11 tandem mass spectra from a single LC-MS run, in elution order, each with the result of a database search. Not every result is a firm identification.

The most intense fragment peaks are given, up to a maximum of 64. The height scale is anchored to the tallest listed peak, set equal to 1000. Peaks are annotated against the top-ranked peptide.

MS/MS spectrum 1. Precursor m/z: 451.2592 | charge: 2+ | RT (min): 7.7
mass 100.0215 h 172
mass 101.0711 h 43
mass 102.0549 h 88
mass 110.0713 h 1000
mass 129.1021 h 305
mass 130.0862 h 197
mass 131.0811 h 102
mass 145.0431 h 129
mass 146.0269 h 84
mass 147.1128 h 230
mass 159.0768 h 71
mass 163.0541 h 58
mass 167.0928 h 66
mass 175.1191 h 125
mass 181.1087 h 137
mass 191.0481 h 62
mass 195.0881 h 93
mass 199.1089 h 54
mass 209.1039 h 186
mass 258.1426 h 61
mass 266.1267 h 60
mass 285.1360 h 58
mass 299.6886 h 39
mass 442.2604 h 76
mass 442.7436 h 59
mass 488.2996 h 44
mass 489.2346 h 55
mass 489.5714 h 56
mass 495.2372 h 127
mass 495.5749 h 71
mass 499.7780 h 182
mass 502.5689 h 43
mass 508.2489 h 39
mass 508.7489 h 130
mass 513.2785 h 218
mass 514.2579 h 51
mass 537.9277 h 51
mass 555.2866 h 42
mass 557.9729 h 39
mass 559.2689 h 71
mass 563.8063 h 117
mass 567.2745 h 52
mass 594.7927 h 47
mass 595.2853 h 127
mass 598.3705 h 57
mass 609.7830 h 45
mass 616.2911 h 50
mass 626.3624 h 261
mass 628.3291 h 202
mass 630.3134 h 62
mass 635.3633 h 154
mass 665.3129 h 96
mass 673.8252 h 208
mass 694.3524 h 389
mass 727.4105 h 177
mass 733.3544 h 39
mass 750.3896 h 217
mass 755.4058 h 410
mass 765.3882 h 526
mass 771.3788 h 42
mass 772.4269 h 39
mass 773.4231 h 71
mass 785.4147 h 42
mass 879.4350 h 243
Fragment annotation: y1 (147.1128); b5 (513.2785); b6 (626.3624); b7 (755.4058); y1-H2O (129.1021); y1-NH3 (130.0862); y2-H2O (258.1426); y7-NH3 (785.4147); a6 (598.3705); a7 (727.4105); prec-H2O 2+ (442.2604); prec-NH3 2+ (442.7436); immonium E (102.0549)
Shortlist:
1. VARGELEK: 90%
Chemical formula: C38H68N12O13
Explained intensity: 26%

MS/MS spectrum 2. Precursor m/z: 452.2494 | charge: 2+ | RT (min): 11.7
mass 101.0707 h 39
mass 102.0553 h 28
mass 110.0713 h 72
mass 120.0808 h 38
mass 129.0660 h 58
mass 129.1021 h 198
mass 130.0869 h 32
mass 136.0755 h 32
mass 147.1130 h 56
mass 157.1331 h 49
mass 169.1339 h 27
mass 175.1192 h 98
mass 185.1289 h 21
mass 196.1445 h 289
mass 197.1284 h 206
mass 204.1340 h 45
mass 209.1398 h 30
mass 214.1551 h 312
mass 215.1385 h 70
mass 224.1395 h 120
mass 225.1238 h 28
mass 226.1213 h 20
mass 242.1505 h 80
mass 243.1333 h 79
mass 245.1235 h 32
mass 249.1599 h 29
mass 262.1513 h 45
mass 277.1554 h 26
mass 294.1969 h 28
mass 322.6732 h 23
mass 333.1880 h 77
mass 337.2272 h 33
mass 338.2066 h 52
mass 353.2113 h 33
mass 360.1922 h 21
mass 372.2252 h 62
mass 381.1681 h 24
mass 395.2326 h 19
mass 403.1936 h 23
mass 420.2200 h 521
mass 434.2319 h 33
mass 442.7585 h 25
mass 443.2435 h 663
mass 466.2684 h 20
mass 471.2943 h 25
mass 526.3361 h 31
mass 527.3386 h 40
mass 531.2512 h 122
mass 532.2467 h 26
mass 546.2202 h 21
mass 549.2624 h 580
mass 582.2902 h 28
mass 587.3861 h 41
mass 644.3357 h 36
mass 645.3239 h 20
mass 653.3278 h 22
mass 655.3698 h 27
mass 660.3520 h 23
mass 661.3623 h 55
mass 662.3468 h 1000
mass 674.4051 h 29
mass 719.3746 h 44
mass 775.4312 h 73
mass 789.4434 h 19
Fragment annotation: y1 (175.1192); y2 (262.1513); y3 (333.1880); y4 (420.2200); y5 (549.2624); y6 (662.3468); y7 (775.4312); b2 (242.1505); y2-NH3 (245.1235); y4-NH3 (403.1936); y5-H2O (531.2512); y6-H2O (644.3357); y6-NH3 (645.3239); y6-H2O 2+ (322.6732); b2-H2O (224.1395); b2-NH3 (225.1238); b3-H2O (337.2272); b3-NH3 (338.2066); b4-H2O (466.2684); a1 (101.0707); a2 (214.1551); prec-H2O 2+ (443.2435); int(LE-CO) (215.1385); int(LE) (243.1333); immonium E (102.0553)
Shortlist:
1. QILESASR: 99%
Chemical formula: C37H66N12O14
Explained intensity: 69%

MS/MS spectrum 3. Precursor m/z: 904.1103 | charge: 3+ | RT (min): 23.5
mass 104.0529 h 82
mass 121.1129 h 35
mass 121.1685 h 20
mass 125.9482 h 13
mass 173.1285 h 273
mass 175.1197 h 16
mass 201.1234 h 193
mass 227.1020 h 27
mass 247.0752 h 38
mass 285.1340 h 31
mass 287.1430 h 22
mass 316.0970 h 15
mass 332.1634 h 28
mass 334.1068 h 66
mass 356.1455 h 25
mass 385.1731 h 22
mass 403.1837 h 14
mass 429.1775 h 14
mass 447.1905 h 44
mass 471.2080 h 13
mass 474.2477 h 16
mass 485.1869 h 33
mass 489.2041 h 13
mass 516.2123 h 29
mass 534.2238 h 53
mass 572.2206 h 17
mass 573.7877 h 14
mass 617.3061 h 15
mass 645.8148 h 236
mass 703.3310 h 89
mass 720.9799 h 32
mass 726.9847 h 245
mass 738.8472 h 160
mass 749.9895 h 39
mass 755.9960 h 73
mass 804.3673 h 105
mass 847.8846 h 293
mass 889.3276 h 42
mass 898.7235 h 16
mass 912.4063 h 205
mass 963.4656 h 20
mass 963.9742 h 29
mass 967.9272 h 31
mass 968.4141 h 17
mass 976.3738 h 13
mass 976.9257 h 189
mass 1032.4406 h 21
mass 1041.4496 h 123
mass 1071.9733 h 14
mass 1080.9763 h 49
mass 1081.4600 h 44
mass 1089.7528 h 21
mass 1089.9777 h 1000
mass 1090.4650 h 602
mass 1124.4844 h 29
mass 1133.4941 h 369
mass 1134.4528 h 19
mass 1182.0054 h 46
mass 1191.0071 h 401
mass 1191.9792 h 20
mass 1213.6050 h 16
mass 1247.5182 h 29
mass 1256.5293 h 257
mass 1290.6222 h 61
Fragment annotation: y16 2+ (963.4656); y20 2+ (1213.6050); b2 (285.1340); b3 (471.2080); b3-H2O 2+ (227.1020); y16 2+ 13C (963.9742)
Shortlist:
1. FHWAKDPQSRPADFYKPDYDVK: 60%
2. something unlisted: 40%
Likely also present: SLMDSPEEESMADGSSSSSAPRPAMR, charge 3, m/z 904.73; its peaks: y1 (175.1197); b2 (201.1234); b3 (332.1634); b4 (447.1905); y4 (474.2477); b5 (534.2238); y13 (1290.6222)

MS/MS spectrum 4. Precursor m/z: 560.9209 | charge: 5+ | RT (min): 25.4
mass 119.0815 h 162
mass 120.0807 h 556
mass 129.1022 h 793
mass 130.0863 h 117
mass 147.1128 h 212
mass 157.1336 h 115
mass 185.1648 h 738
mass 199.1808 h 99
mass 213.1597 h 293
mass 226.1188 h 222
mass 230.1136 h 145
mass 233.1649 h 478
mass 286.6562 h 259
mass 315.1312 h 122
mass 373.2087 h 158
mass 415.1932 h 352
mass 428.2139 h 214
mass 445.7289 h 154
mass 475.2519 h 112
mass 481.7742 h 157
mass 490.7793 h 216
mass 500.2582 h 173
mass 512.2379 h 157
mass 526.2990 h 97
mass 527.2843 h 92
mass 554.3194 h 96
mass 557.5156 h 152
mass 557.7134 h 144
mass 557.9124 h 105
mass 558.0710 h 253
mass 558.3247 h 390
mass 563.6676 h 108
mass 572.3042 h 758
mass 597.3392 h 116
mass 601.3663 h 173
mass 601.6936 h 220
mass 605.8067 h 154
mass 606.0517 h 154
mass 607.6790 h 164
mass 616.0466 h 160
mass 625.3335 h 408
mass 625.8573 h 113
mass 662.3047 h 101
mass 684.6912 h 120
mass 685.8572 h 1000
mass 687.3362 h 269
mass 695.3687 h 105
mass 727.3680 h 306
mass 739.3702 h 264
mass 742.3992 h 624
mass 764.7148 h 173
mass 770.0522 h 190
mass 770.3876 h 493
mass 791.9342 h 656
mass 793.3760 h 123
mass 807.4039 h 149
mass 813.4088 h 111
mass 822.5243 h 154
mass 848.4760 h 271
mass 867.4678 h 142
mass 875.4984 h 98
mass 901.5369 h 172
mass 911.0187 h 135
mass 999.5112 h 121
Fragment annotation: y1 (147.1128); y4 (475.2519); y5 (572.3042); y5 2+ (286.6562); y6 (687.3362); y9 (999.5112); y9 2+ (500.2582); y16 2+ (875.4984); y17 2+ (911.0187); y17 3+ (607.6790); b3 (415.1932); b5 (625.3335); b6 (739.3702); b7 (867.4678); b8 2+ (490.7793); b9 2+ (526.2990); b15 3+ (563.6676); b16 2+ (901.5369); b16 3+ (601.3663); y1-H2O (129.1022); y1-NH3 (130.0863); b8-H2O 2+ (481.7742); a5 (597.3392); prec-NH3 5+ (557.5156); int(PSKD) (428.2139); prec-NH3 5+ 13C (557.7134); prec-NH3 5+ 13C2 (557.9124)
Shortlist:
1. REEPINKLAAVTRPLLPSKDPAQEK: 99%
Chemical formula: C123H210N36O38
Explained intensity: 39%

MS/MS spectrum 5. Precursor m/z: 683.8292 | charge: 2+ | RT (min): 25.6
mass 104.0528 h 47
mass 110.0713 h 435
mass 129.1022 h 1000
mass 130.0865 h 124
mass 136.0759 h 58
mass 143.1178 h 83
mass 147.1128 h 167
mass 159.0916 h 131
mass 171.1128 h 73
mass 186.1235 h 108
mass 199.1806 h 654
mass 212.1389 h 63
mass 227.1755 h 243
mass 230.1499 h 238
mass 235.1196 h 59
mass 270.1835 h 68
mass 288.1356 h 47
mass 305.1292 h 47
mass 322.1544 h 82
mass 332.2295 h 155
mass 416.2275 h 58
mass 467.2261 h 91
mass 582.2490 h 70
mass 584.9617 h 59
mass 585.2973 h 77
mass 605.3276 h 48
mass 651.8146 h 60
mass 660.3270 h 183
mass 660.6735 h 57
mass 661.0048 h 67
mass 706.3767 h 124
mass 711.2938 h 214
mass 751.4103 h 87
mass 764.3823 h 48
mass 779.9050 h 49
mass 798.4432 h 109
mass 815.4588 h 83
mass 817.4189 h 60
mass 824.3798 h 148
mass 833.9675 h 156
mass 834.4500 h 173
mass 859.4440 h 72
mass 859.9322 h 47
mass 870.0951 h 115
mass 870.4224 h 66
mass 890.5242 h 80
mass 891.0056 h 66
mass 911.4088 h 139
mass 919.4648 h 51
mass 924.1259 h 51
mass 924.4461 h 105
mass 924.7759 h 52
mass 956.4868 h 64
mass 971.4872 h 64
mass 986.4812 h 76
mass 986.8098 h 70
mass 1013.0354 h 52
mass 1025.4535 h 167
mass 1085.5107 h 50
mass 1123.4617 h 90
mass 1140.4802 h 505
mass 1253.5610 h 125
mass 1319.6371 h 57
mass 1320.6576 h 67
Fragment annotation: y3 (467.2261); y4 (582.2490); y5 (711.2938); y6 (824.3798); y7 (911.4088); y8 (1025.4535); y9 (1140.4802); y10 (1253.5610); b2 (227.1755); y9-NH3 (1123.4617); a2 (199.1806); immonium Y (136.0759)
Shortlist:
1. ILDNSIEDYER: 99%
Chemical formula: C58H91N15O23
Explained intensity: 31%
Likely also present: LLTKWYGGMAHELGHGLNLPHNHQTASDGKK, charge 5, m/z 682.95; its peaks: y1 (147.1128); y3 (332.2295); y6 (605.3276); y7 (706.3767); y9 (971.4872); y12 (1319.6371)

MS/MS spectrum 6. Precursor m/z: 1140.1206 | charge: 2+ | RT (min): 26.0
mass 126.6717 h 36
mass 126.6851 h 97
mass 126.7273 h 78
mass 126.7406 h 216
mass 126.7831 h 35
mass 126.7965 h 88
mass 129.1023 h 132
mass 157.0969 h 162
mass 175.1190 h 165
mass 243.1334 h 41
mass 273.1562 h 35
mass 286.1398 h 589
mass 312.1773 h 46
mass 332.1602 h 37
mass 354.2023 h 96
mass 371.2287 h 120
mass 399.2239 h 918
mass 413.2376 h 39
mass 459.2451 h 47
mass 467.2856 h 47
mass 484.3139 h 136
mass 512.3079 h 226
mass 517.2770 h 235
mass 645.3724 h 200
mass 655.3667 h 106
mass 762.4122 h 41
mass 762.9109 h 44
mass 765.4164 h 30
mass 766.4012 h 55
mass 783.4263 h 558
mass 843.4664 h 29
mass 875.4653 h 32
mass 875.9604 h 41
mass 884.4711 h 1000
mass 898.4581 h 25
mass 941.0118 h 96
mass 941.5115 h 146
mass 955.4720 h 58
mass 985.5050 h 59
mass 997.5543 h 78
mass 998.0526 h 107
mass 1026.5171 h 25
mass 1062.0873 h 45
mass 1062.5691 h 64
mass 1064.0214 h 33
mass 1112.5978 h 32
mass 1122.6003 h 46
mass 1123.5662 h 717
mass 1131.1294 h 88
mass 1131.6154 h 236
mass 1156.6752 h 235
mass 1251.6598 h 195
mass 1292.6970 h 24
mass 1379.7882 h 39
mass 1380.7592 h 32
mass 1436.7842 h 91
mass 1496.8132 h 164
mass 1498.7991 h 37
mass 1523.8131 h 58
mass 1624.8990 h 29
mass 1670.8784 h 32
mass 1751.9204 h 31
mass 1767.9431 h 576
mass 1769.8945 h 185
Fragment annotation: y1 (175.1190); y2 (312.1773); y3 (459.2451); y5 (655.3667); y6 (783.4263); y7 (898.4581); y8 (955.4720); y9 (1026.5171); y10 (1123.5662); y11 (1251.6598); y13 (1436.7842); y14 (1523.8131); y14 2+ (762.4122); y15 (1670.8784); y16 (1767.9431); y16 2+ (884.4711); y17 2+ (941.0118); y18 2+ (997.5543); y19 2+ (1062.0873); b2 (157.0969); b3 (286.1398); b4 (399.2239); b5 (512.3079); b8 (843.4664); b11 (1156.6752); b15 (1496.8132); y6-NH3 (766.4012); y16-H2O 2+ (875.4653); y16-NH3 2+ (875.9604); a2 (129.1023); a4 (371.2287); a5 (484.3139); prec-NH3 2+ (1131.6154); int(EL) (243.1334); int(SGK) (273.1562); int(PFS) (332.1602); int(PFSGK) (517.2770); int(PFSGKK) (645.3724); y14 2+ 13C (762.9109); y17 2+ 13C (941.5115); y18 2+ 13C (998.0526)
Shortlist:
1. GVELIPFSGKKPAGDQPVFHR: 50%
2. GVELLPFSGKKPAGDQPVFHR: 50%

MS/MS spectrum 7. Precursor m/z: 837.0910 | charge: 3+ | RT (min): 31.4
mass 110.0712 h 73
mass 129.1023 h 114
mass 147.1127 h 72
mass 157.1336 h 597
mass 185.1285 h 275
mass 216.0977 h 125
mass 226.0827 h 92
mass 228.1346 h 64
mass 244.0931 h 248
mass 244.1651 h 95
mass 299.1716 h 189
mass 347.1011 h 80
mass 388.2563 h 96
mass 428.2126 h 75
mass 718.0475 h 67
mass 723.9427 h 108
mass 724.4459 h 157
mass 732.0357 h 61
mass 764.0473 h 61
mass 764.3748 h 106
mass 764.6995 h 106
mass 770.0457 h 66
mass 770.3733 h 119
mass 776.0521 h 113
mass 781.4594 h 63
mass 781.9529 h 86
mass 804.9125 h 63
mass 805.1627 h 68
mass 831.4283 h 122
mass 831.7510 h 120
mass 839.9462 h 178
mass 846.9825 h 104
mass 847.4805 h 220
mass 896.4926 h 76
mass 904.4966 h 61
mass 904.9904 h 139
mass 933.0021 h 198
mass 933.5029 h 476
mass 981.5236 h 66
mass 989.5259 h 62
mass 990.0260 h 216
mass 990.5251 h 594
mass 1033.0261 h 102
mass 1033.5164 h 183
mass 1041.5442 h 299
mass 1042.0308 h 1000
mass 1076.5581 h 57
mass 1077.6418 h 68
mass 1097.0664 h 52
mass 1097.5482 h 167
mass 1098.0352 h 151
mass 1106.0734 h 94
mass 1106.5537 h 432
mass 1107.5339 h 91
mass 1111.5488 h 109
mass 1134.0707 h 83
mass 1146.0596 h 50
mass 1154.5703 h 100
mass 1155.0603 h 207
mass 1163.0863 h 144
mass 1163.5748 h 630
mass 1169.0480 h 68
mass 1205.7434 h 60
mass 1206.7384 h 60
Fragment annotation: y1 (147.1127); y4 (388.2563); y9 (1077.6418); y10 (1205.7434); y13 2+ (723.9427); y14 2+ (781.4594); y15 2+ (846.9825); y16 2+ (904.4966); y17 2+ (933.0021); y18 2+ (990.0260); y19 2+ (1041.5442); y21 2+ (1163.0863); b2 (185.1285); b3 (299.1716); b4 (428.2126); y1-H2O (129.1023); y18-NH3 2+ (981.5236); y19-NH3 2+ (1033.0261); y20-NH3 2+ (1097.5482); y21-NH3 2+ (1154.5703); a2 (157.1336); prec-NH3 3+ (831.4283); int(NEC) (347.1011); y13 2+ 13C (724.4459); y10 13C (1206.7384)
Shortlist:
1. ALNECNGDMDAAVKYLREKGIAK: 99%
Chemical formula: C106H177N31O35S2
Explained intensity: 35%

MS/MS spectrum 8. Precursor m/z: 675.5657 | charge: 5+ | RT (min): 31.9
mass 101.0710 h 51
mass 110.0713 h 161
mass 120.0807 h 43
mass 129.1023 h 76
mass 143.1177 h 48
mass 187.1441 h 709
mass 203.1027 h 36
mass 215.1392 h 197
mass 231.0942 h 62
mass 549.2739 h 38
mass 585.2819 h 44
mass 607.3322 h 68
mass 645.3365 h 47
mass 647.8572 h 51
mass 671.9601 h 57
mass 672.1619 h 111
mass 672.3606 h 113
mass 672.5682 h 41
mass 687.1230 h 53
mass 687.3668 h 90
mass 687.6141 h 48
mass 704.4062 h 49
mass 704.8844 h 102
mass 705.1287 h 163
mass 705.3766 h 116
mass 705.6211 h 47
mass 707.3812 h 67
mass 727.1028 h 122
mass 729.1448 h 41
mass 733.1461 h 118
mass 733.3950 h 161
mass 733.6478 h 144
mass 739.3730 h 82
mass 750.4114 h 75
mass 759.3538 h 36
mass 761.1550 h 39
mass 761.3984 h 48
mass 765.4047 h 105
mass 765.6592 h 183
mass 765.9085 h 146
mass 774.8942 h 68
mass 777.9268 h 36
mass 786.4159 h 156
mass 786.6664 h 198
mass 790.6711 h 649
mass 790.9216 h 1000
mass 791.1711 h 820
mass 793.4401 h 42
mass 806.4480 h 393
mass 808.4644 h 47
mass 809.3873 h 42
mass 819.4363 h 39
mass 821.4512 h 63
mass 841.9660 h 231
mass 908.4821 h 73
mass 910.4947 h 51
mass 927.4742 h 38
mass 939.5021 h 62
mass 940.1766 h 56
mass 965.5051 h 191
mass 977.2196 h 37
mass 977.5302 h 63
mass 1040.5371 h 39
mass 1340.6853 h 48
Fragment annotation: y12 2+ (647.8572); y13 2+ (704.4062); y14 2+ (777.9268); y15 2+ (806.4480); y16 2+ (841.9660); y17 2+ (910.4947); y17 3+ (607.3322); y18 3+ (645.3365); y20 3+ (707.3812); y27 3+ (939.5021); b2 (215.1392); b20 2+ (1040.5371); a2 (187.1441); prec-H2O 5+ (671.9601); prec-NH3 5+ (672.1619); immonium H (110.0713); immonium F (120.0807); prec-NH3 5+ 13C (672.3606)
Shortlist:
1. TLTEIAGIRPSDSVNHAGFLNAAHVGFRIGPR: 90%
Chemical formula: C149H237N47O43
Explained intensity: 29%

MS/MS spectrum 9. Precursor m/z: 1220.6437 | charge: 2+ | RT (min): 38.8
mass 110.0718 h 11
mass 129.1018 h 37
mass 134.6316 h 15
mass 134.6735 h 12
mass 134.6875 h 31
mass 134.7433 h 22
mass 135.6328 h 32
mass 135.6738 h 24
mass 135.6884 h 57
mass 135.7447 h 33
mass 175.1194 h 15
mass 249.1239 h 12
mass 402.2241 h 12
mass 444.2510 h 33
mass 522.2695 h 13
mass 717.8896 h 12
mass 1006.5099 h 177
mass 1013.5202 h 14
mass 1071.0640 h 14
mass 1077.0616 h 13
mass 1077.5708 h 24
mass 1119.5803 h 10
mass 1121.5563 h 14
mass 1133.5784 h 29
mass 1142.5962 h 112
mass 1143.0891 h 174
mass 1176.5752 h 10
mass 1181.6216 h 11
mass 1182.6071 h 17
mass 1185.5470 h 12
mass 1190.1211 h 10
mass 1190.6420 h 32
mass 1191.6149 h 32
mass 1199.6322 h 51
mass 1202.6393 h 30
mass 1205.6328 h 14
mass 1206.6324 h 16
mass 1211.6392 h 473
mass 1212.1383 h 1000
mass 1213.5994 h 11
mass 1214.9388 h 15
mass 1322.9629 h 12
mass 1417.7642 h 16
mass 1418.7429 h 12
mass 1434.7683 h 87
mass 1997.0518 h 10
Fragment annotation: y1 (175.1194); y4 (522.2695); y8 (1006.5099); y9 (1121.5563); y18 (1997.0518); y19 2+ (1077.0616); b3 (444.2510); b13 (1434.7683); b13 2+ (717.8896); b20 2+ (1133.5784); b13-NH3 (1417.7642); prec-H2O 2+ (1211.6392); prec-NH3 2+ (1212.1383); y19 2+ 13C (1077.5708)
Shortlist:
1. MRRPPIPGLVMADGWLQPYSR: 90%
Chemical formula: C110H174N32O27S2
Explained intensity: 68%

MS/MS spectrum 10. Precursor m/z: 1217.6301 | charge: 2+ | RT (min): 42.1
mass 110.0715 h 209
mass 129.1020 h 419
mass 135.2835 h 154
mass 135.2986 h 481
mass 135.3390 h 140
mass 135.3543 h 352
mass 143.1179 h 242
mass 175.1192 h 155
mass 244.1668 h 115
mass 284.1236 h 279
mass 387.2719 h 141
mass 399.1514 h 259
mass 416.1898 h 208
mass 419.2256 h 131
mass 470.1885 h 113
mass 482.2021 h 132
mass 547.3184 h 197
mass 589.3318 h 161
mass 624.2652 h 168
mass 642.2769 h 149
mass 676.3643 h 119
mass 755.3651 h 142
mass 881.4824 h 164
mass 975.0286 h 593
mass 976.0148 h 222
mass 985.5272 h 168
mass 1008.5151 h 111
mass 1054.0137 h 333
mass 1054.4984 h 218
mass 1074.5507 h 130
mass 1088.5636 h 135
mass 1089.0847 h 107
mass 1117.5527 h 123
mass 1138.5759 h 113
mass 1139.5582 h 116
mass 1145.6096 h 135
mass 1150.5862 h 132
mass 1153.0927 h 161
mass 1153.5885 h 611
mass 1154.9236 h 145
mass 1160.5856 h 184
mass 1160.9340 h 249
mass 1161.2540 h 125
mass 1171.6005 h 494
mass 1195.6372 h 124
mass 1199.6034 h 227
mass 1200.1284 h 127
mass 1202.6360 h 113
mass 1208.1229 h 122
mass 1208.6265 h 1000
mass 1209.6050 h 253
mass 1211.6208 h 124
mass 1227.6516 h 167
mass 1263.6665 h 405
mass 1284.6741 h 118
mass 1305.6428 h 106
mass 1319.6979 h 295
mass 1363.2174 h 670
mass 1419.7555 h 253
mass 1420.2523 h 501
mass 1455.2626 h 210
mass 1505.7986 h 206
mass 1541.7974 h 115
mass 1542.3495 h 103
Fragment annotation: y5 (419.2256); y6 (547.3184); y7 (676.3643); y12 (1150.5862); y13 (1263.6665); b4 (416.1898); b9 (985.5272); b11 (1171.6005); b12 (1284.6741); b19 2+ (1008.5151); y1-H2O (129.1020); b11-H2O (1153.5885); prec-H2O 2+ (1208.6265)
Shortlist:
1. SRGDLETLLADLSAGMKEKTGGGK: 90%
Chemical formula: C101H176N30O37S
Explained intensity: 28%

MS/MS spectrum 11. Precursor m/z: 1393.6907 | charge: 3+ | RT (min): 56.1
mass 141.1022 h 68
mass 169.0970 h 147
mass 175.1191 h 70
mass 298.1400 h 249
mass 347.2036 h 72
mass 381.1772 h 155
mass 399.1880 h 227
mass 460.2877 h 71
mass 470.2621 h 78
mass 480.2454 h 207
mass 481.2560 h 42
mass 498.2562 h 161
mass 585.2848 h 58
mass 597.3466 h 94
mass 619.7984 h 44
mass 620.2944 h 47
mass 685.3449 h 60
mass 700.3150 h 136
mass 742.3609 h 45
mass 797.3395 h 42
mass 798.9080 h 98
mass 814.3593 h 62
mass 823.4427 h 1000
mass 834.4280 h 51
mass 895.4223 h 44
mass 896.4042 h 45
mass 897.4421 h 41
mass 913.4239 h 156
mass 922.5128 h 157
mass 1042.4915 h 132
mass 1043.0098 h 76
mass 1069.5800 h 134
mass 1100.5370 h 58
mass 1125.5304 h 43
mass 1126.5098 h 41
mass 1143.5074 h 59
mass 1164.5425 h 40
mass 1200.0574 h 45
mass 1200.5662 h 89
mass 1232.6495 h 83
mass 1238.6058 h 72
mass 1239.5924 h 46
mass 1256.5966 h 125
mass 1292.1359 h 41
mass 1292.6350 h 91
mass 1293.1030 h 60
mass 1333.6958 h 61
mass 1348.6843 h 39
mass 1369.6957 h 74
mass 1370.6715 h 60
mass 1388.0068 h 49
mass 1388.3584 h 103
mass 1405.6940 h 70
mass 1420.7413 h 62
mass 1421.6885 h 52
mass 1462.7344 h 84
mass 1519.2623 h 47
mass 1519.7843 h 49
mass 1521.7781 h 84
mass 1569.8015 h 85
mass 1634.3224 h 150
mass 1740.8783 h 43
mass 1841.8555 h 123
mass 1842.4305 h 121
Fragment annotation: y1 (175.1191); y3 (347.2036); y4 (460.2877); y5 (597.3466); y7 (823.4427); y8 (922.5128); y9 (1069.5800); y10 (1232.6495); y11 (1333.6958); y12 (1420.7413); y13 (1521.7781); y19 2+ (1042.4915); y21 2+ (1164.5425); y22 2+ (1200.0574); y24 2+ (1292.1359); y25 2+ (1348.6843); y26 2+ (1405.6940); b2 (169.0970); b3 (298.1400); b4 (399.1880); b5 (498.2562); b6 (585.2848); b7 (700.3150); b8 (814.3593); b9 (913.4239); b11 (1143.5074); b12 (1256.5966); b13 (1369.6957); b4-H2O (381.1772); b5-H2O (480.2454); b8-NH3 (797.3395); b9-H2O (895.4223); b9-NH3 (896.4042); b12-H2O (1238.6058); b12-NH3 (1239.5924); a2 (141.1022); a5 (470.2621); prec-NH3 3+ (1388.0068); y22 2+ 13C (1200.5662); y24 2+ 13C (1292.6350)
Shortlist:
1. PAETVSDNVETLINLALAEDFGSGDVTSTYFVPEHLTAR: 99%
Chemical formula: C184H284N46O65
Explained intensity: 74%

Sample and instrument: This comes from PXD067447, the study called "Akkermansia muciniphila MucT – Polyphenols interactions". The sample analysed here came from Akkermansia muciniphila ATCC BAA-835. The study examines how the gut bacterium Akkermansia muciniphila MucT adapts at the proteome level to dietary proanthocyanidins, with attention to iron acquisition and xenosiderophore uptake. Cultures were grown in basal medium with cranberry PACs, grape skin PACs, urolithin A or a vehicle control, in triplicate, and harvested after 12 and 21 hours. Experimental condition: strain: MucT (ATCC BAA-835); material: cells; medium: basal medium; treatment: vehicle control; time: 21 h. Cleavage enzyme: trypsin. For these measurements the instrument was Orbitrap Exploris 480 and fragmentation was done by HCD.